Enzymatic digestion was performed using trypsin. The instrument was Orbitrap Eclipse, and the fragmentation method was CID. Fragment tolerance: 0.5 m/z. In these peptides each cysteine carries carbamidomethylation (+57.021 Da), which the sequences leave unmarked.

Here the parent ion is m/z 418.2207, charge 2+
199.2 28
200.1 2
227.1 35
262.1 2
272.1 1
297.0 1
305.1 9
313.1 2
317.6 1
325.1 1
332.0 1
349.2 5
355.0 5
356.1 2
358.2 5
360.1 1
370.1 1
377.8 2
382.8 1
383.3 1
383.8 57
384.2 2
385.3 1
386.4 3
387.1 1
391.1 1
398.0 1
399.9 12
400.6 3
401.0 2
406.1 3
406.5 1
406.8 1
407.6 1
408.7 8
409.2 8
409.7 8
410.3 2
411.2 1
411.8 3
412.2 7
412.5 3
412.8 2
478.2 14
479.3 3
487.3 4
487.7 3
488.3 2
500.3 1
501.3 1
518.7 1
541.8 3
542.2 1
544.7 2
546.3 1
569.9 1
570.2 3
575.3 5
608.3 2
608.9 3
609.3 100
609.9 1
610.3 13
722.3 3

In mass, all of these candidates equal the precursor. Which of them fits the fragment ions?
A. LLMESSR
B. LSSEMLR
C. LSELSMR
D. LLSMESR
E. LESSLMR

The answer is A, LLMESSR.

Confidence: very strong, 98%
Fragment assignments: y2 = 262.1, y3 = 349.2, y4 = 478.2, y5 = 609.3, y5^2 = 305.1, y6 = 722.3, b2 = 227.1, b3 = 358.2, b4 = 487.3, a2 = 199.2, precursor-H2O^2 = 409.2, y4 isotope = 479.3